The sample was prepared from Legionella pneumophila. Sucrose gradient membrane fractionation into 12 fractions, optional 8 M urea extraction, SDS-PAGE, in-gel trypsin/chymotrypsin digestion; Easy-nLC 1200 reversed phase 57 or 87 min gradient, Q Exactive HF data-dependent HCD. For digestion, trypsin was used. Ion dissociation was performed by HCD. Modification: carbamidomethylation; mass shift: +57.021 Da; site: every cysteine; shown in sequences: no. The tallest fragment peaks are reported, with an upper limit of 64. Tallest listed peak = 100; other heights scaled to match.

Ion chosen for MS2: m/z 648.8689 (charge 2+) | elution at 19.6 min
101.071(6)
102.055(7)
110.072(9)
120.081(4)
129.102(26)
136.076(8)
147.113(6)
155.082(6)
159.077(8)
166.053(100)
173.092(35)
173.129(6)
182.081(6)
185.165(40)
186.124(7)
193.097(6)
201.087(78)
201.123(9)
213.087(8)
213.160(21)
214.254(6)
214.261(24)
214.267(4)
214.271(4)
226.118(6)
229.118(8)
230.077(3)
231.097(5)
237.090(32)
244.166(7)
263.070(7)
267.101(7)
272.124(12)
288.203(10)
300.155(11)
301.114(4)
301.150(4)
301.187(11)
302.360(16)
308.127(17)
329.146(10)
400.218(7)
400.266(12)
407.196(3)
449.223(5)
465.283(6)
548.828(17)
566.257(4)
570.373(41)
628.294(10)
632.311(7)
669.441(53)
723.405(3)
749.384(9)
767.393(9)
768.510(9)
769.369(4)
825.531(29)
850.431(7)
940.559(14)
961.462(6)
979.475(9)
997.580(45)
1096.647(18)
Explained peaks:
y1	147.113
y2	244.166
y3	400.266
y5	570.373
y6	669.441
y7	768.510
y8	825.531
y9	940.559
y10	997.580
y11	1096.647
y11 2+	548.828
b2	201.087
b3	300.155
b7	628.294
y1-H2O	129.102
a2	173.092
int. EV-CO	201.123
int. EV	229.118
int. GDG	230.077
int. VGD	272.124
int. VGDG	329.146
Imm-E	102.055
Ranking:
  AEVGDGVVGIRPK 0.99
Mods: none
Formula: C56H97N17O18
Precursor mass error: +2.7 ppm
Explained intensity: 50%
Backbone bonds with an ion: 10 of 12
Protein: Sodium:dicarboxylate symporter (lpg0886, Q5ZX47)
Residues: 404-416
Organism: Legionella pneumophila
Precursor neutral mass: 1295.723 Da
Residues the ladder does not order: A1-E2, G9-I10